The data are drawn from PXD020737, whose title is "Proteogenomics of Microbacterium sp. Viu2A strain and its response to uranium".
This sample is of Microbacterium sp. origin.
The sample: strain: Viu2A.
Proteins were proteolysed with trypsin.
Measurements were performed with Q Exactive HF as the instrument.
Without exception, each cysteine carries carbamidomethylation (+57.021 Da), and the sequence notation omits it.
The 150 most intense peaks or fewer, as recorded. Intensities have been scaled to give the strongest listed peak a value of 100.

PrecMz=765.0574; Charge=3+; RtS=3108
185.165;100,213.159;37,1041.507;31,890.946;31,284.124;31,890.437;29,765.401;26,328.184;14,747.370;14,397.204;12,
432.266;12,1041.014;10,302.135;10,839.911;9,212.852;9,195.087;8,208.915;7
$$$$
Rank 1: IVDSVTGHTTAVLHDAEDRTR
Assignment confidence: 0.90
PTMs: none | Elemental formula: C95H157N31O35 | Monoisotopic mass: 2292.1458 Da | Share of listed intensity explained: 81% | Backbone bonds with an ion: 6 of 20 | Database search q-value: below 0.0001
Annotation:
185.165 → a2
195.087 → int GH
213.159 → b2
284.124 → int VDS-H2O
302.135 → int VDS
328.184 → b3
397.204 → b4-H2O
432.266 → y3
747.370 → y6
839.911 → y15^2+
890.437 → y16^2+
890.946 → y16^2+ isotope
1041.014 → y19^2+